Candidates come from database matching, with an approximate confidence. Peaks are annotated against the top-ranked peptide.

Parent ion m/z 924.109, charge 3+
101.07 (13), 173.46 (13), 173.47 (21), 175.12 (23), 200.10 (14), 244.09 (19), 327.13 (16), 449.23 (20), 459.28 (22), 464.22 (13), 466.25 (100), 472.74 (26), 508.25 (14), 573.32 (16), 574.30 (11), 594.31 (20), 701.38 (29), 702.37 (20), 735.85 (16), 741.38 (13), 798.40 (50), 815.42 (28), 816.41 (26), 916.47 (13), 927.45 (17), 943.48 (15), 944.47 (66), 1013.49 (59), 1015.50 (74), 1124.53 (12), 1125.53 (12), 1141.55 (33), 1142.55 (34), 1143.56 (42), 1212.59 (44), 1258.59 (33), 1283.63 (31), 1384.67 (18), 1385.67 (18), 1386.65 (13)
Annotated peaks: 175.12 y1 | 466.25 y4 | 594.31 y5 | 741.38 y6 | 798.40 y7 | 1013.49 y9 | 1141.55 y10 | 1212.59 y11 | 1283.63 y12 | 1384.67 y13 | 459.28 b2 | 574.30 b3 | 702.37 b4 | 816.41 b5 | 944.47 b6 | 1015.50 b7 | 1143.56 b8 | 1258.59 b9 | 1386.65 b10 | 449.23 y4-NH3 | 1124.53 y10-NH3 | 916.47 a6 | 200.10 internal QA | 244.09 internal QN(deam) | 101.07 Q immonium | 1125.53 y10-NH3 M+1 | 1142.55 y10 M+1 | 1385.67 y13 M+1
Best hit: (tmt)-TQN(deam)QNQAQDQTAAQSQGFQPGHR (prob. 35%) / (tmt)-TQNQN(deam)QAQDQTAAQSQGFQPGHR (prob. 30%) / (tmt)-TQNQNQ(deam)AQDQTAAQSQGFQPGHR (prob. 25%) / (tmt)-TQNQ(deam)NQAQDQTAAQSQGFQPGHR (prob. 10%)
Measured neutral mass: 2769.305 Da

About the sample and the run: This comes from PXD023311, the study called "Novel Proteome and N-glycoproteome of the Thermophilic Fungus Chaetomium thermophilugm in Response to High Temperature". Origin (species): Thermochaetoides thermophila. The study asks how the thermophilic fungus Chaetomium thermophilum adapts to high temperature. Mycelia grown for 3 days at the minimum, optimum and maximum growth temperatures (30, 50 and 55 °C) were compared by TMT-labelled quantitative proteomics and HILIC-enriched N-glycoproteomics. The digestion used trypsin. Precursors were fragmented using HCD; instrument: Q Exactive Plus.